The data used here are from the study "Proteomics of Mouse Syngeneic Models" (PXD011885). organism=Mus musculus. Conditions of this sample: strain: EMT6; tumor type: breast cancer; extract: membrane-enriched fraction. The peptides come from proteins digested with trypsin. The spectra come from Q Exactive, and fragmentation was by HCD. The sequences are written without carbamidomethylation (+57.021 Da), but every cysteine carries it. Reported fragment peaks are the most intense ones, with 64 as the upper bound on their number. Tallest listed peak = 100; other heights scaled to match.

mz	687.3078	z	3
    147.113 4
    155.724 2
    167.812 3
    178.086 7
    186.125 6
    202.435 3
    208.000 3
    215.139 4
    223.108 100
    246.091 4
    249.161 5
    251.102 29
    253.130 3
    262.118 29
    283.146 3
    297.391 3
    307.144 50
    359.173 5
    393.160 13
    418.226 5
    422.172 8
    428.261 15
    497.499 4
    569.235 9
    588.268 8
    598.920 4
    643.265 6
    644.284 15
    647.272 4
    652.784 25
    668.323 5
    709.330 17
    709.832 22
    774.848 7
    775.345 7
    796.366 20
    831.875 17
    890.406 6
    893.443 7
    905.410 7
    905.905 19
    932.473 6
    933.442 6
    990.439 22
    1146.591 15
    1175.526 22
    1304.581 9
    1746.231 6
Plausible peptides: {"SYFNMIEGQGHGAVFDCK": 0.99}
Modified residues: only the fixed ones | Chemical formula: C90H130N24O28S2 | Theoretical neutral mass: 2058.8928 Da | Mass error: +4.3 ppm | Cleavages seen: 13 of 17 | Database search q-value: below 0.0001 | Source protein: PH-interacting protein (Phip, Q8VDD9) | Protein positions: 504-521 | Taxon: Mus musculus | Stretches of unproven order: S1-Y2, G8-Q9, G12-V14
What each peak is:
147.113  y1
223.108  a2
246.091  int(NM)
251.102  b2
262.118  int(FN)
307.144  y2
359.173  int(NMI)
393.160  int(FNM)
422.172  y3
569.235  y4
588.268  y11^2
643.265  b5
644.284  y12-NH3^2
652.784  y12^2
709.330  y13^2
709.832  y13^2 M+1
774.848  y14^2
775.345  y14^2 M+1
796.366  y7
831.875  y15^2
905.410  y16^2
933.442  y8
990.439  y9
1175.526  y11
1304.581  y12